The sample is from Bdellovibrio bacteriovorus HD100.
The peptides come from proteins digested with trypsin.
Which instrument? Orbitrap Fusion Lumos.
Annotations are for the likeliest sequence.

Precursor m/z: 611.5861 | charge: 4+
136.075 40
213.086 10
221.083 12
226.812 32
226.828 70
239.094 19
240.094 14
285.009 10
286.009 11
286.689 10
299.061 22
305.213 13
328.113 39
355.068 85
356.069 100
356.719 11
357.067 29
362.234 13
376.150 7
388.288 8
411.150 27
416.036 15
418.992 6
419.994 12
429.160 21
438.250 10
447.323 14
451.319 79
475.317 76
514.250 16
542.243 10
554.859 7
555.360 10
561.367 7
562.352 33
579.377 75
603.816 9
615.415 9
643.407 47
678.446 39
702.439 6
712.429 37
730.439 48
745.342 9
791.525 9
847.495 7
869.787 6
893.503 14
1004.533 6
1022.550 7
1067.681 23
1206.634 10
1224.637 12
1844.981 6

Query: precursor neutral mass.
The m/z less the proton mass (1.00728), all multiplied by 4, is 2442.315 Da.

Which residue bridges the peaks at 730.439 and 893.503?
The residue matching the gap of 163.064 is tyrosine (Y), residue mass 163.063.

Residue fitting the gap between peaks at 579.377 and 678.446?
The spacing comes out at 99.069. That corresponds to valine (V), residue mass 99.068.

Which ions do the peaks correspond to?
136.075 imm Y, 213.086 internal PD, 305.213 tag ion, 328.113 internal PDD, 362.234 b_1, 429.160 internal TPDD, 447.323 a_2, 451.319 y_1, 475.317 b_2, 542.243 internal PDDTL, 561.367 y_2-H2O, 562.352 y_2-NH3, 579.377 y_2, 615.415 a_4, 643.407 b_4, 678.446 y_3, 702.439 a_5, 712.429 b_5-H2O, 730.439 b_5, 791.525 y_4, 893.503 b_6, 1004.533 b_7-H2O, 1022.550 b_7, 1206.634 b_9-H2O, 1224.637 b_9

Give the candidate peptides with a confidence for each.
[+304.2071]-GLPASYETTPDDTLVQK[+304.2071]
Estimated probability: 99%

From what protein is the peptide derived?
Outer membrane protein beta-barrel domain-containing protein (Bd3019, Q6MIX6), residues 99 to 115.

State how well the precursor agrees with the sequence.
The theoretical value, m/z 611.5858, yields a relative error of +0.6 ppm.